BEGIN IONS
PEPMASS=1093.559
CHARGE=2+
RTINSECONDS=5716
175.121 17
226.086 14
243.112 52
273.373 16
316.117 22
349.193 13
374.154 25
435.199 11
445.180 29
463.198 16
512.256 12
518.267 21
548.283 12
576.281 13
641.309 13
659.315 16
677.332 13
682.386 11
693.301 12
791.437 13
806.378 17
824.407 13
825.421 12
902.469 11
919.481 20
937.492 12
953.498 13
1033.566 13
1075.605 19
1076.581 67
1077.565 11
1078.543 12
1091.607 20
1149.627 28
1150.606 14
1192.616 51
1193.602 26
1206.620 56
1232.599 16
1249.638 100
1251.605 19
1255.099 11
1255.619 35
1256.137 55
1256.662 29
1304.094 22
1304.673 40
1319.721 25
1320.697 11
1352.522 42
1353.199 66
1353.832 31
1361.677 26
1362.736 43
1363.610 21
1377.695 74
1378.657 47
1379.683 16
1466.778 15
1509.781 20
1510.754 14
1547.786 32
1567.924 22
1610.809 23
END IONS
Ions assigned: y15 (1547.786) | b12 (1193.602)
Leading candidate: YGGVYVGLPSEAVNMVSSQTK
Conf.: 0.50

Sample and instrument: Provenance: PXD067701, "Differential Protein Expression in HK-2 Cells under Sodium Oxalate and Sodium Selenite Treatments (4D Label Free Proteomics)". Species: Homo sapiens. Sample conditions: strain: HK-2; material: cells. Digestion of the proteins employed trypsin. Spectra were recorded on Q Exactive using HCD fragmentation.